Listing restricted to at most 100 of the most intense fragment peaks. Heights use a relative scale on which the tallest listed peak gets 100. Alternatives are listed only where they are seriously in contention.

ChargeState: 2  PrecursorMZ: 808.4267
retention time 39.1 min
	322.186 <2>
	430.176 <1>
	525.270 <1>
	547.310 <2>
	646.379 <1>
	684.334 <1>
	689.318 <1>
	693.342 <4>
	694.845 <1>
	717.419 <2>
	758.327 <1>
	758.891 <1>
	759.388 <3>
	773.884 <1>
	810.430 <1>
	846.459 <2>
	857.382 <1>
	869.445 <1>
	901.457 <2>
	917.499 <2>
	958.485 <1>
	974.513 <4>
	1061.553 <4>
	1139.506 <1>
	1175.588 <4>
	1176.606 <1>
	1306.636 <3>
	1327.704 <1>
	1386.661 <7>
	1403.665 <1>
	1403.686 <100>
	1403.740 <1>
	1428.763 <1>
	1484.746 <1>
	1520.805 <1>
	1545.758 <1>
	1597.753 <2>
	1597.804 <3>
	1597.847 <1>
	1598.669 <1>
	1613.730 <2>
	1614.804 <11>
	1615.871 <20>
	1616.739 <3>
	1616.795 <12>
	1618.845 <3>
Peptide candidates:
* VLPMNSGAEAVETAVK: confident, 99%
Formula: C69H118N18O24S
Theoretical neutral mass: 1614.8287 Da
Error: +6.3 ppm
Matched intensity: 61%
Bonds covered: 11 of 15
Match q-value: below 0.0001
Protein's organism: Chryseobacterium nematophagum
Observed mass: 1614.839 Da
Fragment matches:
| m/z | ion |
|---|---|
| 430.176 | internal PMNS |
| 547.310 | y5+ |
| 646.379 | y6+ |
| 693.342 | y14-H2O++ |
| 717.419 | y7+ |
| 758.891 | y15++ |
| 846.459 | y8+ |
| 917.499 | y9+ |
| 974.513 | y10+ |
| 1061.553 | y11+ |
| 1175.588 | y12+ |
| 1306.636 | y13+ |
| 1386.661 | y14-NH3+ |
| 1403.686 | y14+ |

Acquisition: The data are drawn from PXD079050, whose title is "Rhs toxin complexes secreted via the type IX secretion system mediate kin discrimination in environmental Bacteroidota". Biological source: Chryseobacterium nematophagum. Cleavage enzyme: trypsin. MS/MS acquired on timsTOF HT.